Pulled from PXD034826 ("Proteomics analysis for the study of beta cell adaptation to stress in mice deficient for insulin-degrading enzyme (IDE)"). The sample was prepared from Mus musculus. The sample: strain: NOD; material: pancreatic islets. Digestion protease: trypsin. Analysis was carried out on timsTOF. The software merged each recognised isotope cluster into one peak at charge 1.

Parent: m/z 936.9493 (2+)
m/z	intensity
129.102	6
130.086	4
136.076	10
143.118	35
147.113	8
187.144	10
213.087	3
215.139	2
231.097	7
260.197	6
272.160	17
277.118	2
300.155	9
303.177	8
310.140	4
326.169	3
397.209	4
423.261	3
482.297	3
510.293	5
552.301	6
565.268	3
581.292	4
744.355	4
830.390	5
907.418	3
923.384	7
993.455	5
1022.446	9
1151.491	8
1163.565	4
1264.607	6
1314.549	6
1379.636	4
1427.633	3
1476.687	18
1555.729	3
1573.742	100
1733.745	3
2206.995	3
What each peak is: 129.102 [y1-18]; 130.086 [y1-17]; 136.076 [immonium Y]; 143.118 [a1]; 147.113 [y1]; 213.087 [int. PD]; 260.197 [y2]; 272.160 [a2]; 300.155 [b2]; 310.140 [int. PPD]; 397.209 [b3]; 423.261 [y3]; 552.301 [y4]; 581.292 [int. PPDTGL]; 830.390 [y6]; 993.455 [y7]; 1163.565 [y9]; 1264.607 [y10]; 1379.636 [y11]; 1476.687 [y12]; 1555.729 [y13-18]; 1573.742 [y13]
First choice: (+57.02)-IEPPDTGLYYDEYLK [moderate, 65%] or IE(+57.02)PPDTGLYYDEYLK [very low, 10%]
These differ only in where the modification sits.